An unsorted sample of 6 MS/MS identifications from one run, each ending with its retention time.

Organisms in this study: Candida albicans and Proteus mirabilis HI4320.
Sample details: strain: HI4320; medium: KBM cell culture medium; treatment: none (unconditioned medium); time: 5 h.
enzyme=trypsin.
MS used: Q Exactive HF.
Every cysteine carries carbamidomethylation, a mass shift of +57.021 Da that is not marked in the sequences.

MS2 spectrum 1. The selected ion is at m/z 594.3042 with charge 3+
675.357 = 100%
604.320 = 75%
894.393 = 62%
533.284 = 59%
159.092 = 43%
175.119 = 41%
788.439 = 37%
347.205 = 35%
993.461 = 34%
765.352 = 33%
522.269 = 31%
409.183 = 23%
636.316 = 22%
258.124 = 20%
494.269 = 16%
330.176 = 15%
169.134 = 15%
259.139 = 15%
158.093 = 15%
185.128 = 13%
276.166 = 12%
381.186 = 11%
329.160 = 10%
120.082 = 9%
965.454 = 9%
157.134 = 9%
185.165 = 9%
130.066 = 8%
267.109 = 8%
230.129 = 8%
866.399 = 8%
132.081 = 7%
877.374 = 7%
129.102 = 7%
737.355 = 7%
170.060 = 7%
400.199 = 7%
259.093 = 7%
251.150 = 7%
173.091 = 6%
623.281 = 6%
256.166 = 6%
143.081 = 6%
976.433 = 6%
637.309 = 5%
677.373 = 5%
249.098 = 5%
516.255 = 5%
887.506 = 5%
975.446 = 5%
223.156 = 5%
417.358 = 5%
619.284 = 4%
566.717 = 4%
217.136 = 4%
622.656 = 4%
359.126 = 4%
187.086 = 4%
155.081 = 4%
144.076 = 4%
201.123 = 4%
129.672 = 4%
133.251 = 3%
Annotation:
| m/z | ion |
|---|---|
| 143.081 | b2 |
| 155.081 | internal-AT-H2O |
| 157.134 | internal-IA-CO |
| 158.093 | y1-NH3 |
| 159.092 | immonium W |
| 173.091 | internal-AT |
| 175.119 | y1 |
| 185.128 | internal-IA |
| 223.156 | internal-HL-CO |
| 230.129 | internal-AW-CO |
| 249.098 | internal-EH-H2O |
| 251.150 | internal-HL |
| 256.166 | internal-IAA |
| 258.124 | internal-AW |
| 259.093 | internal-EE |
| 259.139 | y2-NH3 |
| 267.109 | internal-EH |
| 276.166 | y2 |
| 329.160 | internal-AAW |
| 330.176 | y3-NH3 |
| 347.205 | y3 |
| 381.186 | a4 |
| 400.199 | internal-AAWA |
| 409.183 | b4 |
| 494.269 | a5 |
| 516.255 | y4-NH3 |
| 522.269 | b5 |
| 533.284 | y4 |
| 604.320 | y5 |
| 619.284 | b6-NH3 |
| 636.316 | b6 |
| 675.357 | y6 |
| 737.355 | a7 |
| 765.352 | b7 |
| 788.439 | y7 |
| 866.399 | a8 |
| 877.374 | b8-NH3 |
| 887.506 | y8 |
| 894.393 | b8 |
| 975.446 | b9-H2O |
| 976.433 | b9-NH3 |
| 993.461 | b9 |
Assignment: AAEHLNEEVIAAWATR
Conf.: 99%
Other candidates: nothing close
Recorded at 95.3 min

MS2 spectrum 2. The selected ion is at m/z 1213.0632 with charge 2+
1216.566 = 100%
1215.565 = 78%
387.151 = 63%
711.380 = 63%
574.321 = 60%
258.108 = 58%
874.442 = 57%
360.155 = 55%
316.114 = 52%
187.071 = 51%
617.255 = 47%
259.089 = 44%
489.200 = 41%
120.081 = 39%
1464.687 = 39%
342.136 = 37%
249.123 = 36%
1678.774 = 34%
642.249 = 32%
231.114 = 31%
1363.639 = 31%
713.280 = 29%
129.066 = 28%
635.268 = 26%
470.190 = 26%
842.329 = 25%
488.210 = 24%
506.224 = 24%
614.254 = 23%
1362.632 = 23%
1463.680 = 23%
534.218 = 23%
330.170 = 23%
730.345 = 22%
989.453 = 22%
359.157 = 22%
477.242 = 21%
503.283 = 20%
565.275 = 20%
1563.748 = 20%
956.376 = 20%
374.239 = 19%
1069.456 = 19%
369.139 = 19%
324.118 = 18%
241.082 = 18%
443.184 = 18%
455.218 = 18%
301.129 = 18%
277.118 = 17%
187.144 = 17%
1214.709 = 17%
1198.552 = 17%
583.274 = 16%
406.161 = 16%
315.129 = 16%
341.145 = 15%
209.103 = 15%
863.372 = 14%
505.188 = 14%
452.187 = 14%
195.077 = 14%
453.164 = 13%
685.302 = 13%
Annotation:
| m/z | ion |
|---|---|
| 120.081 | immonium F |
| 129.066 | b2 |
| 258.108 | b3 |
| 315.129 | internal-AEN |
| 316.114 | internal-GEE |
| 359.157 | a4 |
| 369.139 | b4-H2O |
| 374.239 | y3 |
| 387.151 | b4 |
| 406.161 | internal-EEF |
| 452.187 | internal-HAEN |
| 489.200 | internal-FPED |
| 503.283 | y4 |
| 506.224 | a5 |
| 534.218 | b5 |
| 574.321 | y5 |
| 617.255 | b6-H2O |
| 635.268 | b6 |
| 642.249 | internal-PEDYH |
| 711.380 | y6 |
| 730.345 | b7-H2O |
| 863.372 | b8 |
| 874.442 | y7 |
| 1215.565 | y10 |
| 1216.566 | y10 13C |
| 1362.632 | y11 |
| 1363.639 | y11 13C |
| 1463.680 | y12 |
| 1464.687 | y12 13C |
Assignment: AGEEFTIDVTFPEDYHAENLK
Conf.: 99%
Other candidates: nothing close
Recorded at 140.4 min

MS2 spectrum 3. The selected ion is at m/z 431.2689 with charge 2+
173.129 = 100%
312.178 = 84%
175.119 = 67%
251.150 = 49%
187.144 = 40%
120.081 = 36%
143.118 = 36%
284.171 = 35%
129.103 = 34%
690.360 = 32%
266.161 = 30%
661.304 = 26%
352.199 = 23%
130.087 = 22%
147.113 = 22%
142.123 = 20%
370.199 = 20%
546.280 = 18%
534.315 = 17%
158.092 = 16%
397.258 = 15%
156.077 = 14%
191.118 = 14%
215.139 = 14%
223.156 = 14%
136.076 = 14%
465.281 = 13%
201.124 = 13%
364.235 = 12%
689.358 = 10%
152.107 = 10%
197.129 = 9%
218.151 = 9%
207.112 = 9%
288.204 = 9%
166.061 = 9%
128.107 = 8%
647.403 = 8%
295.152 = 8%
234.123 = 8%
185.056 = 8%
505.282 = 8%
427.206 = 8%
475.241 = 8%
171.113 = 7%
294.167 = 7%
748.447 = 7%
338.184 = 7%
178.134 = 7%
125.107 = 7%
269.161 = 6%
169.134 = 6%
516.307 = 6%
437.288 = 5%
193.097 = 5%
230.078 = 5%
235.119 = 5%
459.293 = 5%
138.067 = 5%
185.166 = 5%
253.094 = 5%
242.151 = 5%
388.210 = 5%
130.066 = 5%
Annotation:
| m/z | ion |
|---|---|
| 129.103 | y1-H2O |
| 130.087 | y1-NH3 |
| 147.113 | y1 |
| 187.144 | a2 |
| 197.129 | b2-H2O |
| 215.139 | b2 |
| 266.161 | y2-H2O |
| 284.171 | y2 |
| 397.258 | y3 |
| 437.288 | a4 |
| 465.281 | b4 |
| 516.307 | y4-H2O |
| 534.315 | y4 |
| 647.403 | y5 |
| 748.447 | y6 |
Assignment: LTIHLHK
Conf.: 99%
Other candidates: nothing close
Recorded at 23.1 min

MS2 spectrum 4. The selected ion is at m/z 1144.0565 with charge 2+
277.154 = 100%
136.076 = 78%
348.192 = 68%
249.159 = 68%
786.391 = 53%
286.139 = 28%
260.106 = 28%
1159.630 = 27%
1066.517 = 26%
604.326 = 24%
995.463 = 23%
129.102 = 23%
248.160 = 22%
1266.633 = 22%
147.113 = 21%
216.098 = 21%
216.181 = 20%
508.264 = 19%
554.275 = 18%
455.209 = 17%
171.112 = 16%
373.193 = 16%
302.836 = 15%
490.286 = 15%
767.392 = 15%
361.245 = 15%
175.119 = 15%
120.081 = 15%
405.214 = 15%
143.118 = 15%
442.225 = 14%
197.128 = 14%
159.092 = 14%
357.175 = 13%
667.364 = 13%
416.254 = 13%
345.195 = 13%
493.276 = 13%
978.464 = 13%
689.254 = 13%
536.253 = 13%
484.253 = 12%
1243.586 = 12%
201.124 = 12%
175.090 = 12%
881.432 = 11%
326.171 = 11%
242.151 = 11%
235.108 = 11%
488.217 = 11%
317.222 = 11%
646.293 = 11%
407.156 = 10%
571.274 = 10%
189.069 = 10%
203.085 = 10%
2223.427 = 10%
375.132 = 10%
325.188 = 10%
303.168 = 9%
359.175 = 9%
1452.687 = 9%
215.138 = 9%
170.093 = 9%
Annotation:
| m/z | ion |
|---|---|
| 129.102 | y1-H2O |
| 136.076 | immonium Y |
| 143.118 | internal-GI-CO |
| 147.113 | y1 |
| 159.092 | immonium W |
| 171.112 | internal-GI |
| 175.090 | internal-AM-CO |
| 189.069 | internal-MG |
| 197.128 | internal-LT-H2O |
| 201.124 | internal-SL |
| 203.085 | internal-AM |
| 215.138 | internal-LT |
| 235.108 | internal-YA |
| 248.160 | y2 |
| 249.159 | a2 |
| 260.106 | internal-AMG |
| 277.154 | b2 |
| 286.139 | internal-GID |
| 348.192 | b3 |
| 357.175 | internal-NEL |
| 361.245 | y3 |
| 373.193 | internal-AMGI |
| 407.156 | internal-YNE |
| 490.286 | y4 |
| 536.253 | b5 |
| 604.326 | y5 |
| 767.392 | y6 |
| 881.432 | y7 |
| 1066.517 | y9 |
| 1266.633 | y11 |
Assignment: LYAMGIDAWSLANNYNELTK
Conf.: 99%
Other candidates: nothing close
Recorded at 160.2 min

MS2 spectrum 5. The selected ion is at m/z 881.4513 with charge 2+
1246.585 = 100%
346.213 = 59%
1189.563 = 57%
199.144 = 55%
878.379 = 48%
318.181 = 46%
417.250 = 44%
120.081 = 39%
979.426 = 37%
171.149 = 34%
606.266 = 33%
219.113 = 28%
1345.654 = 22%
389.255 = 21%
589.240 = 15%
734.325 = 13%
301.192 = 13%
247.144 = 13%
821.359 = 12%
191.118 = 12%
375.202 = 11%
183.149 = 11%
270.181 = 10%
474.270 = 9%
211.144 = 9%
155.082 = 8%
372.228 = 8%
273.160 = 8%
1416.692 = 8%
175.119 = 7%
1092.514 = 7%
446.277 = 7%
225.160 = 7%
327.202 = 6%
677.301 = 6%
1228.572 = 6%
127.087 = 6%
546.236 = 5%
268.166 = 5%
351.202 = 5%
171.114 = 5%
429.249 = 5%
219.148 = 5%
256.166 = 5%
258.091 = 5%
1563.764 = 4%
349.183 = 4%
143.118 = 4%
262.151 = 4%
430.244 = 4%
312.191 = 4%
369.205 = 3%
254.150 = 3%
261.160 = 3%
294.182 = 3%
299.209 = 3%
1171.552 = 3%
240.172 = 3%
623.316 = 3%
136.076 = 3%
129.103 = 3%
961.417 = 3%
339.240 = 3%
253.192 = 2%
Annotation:
| m/z | ion |
|---|---|
| 120.081 | immonium F |
| 127.087 | internal-GP-CO |
| 143.118 | internal-AV-CO |
| 155.082 | internal-GP |
| 171.114 | internal-AV |
| 171.149 | a2 |
| 175.119 | y1 |
| 183.149 | internal-PL-CO |
| 191.118 | internal-FA-CO |
| 199.144 | b2 |
| 211.144 | internal-PL |
| 219.113 | internal-FA |
| 219.148 | internal-VF-CO |
| 247.144 | internal-VF |
| 254.150 | internal-VGP |
| 258.091 | internal-PC |
| 262.151 | y2 |
| 268.166 | internal-GPL |
| 294.182 | internal-PLT-H2O |
| 312.191 | internal-PLT |
| 318.181 | internal-VFA |
| 346.213 | b3 |
| 349.183 | y3 |
| 375.202 | internal-FAVG |
| 389.255 | a4 |
| 417.250 | b4 |
| 589.240 | y5-NH3 |
| 606.266 | y5 |
| 677.301 | y6 |
| 734.325 | y7 |
| 821.359 | y8 |
| 878.379 | y9 |
| 961.417 | y10-H2O |
| 979.426 | y10 |
| 1092.514 | y11 |
| 1171.552 | y12-H2O |
| 1189.563 | y12 |
| 1228.572 | y13-H2O |
| 1246.585 | y13 |
| 1345.654 | y14 |
| 1416.692 | y15 |
| 1563.764 | y16 |
Assignment: VVFAVGPLTGSGAPCSSR
Conf.: 99%
Other candidates: nothing close
Recorded at 97.2 min

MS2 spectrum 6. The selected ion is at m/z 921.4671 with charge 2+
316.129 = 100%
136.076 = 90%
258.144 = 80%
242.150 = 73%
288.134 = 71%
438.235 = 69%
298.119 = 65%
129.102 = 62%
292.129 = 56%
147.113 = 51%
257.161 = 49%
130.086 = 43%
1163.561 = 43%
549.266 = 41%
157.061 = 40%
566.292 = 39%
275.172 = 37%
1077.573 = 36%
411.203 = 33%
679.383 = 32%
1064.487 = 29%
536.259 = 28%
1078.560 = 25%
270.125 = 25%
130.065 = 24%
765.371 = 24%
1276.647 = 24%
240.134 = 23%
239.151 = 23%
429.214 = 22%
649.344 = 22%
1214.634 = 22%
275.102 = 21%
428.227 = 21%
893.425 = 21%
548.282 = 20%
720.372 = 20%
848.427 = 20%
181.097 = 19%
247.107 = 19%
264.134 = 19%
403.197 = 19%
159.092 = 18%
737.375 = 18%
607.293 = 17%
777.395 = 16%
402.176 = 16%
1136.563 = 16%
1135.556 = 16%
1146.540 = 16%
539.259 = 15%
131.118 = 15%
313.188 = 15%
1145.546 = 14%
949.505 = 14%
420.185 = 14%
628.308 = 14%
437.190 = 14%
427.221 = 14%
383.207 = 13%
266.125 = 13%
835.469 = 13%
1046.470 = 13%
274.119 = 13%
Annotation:
| m/z | ion |
|---|---|
| 129.102 | y1-H2O |
| 130.086 | y1-NH3 |
| 136.076 | immonium Y |
| 147.113 | y1 |
| 159.092 | immonium W |
| 242.150 | internal-LQ |
| 257.161 | y2-H2O |
| 258.144 | y2-NH3 |
| 264.134 | internal-QY-CO |
| 266.125 | internal-AHG |
| 275.172 | y2 |
| 288.134 | a2 |
| 292.129 | internal-QY |
| 298.119 | b2-H2O |
| 313.188 | internal-LQA |
| 316.129 | b2 |
| 411.203 | b3-H2O |
| 420.185 | internal-QYQ |
| 428.227 | internal-WLQ |
| 429.214 | b3 |
| 438.235 | y3 |
| 539.259 | b4-H2O |
| 548.282 | y4-H2O |
| 549.266 | y4-NH3 |
| 566.292 | y4 |
| 628.308 | b5 |
| 679.383 | y5 |
| 737.375 | a6 |
| 765.371 | b6 |
| 835.469 | y7 |
| 848.427 | b15^2 |
| 893.425 | b8 |
| 949.505 | y8 |
| 1046.470 | b10-H2O |
| 1064.487 | b10 |
| 1077.573 | y10 |
| 1145.546 | b11-H2O |
| 1146.540 | b11-NH3 |
| 1163.561 | b11 |
| 1214.634 | y11 |
| 1276.647 | b12 |
Assignment: EWLQAHGANGVIQYQK
Conf.: 99%
Other candidates: nothing close
Recorded at 59.8 min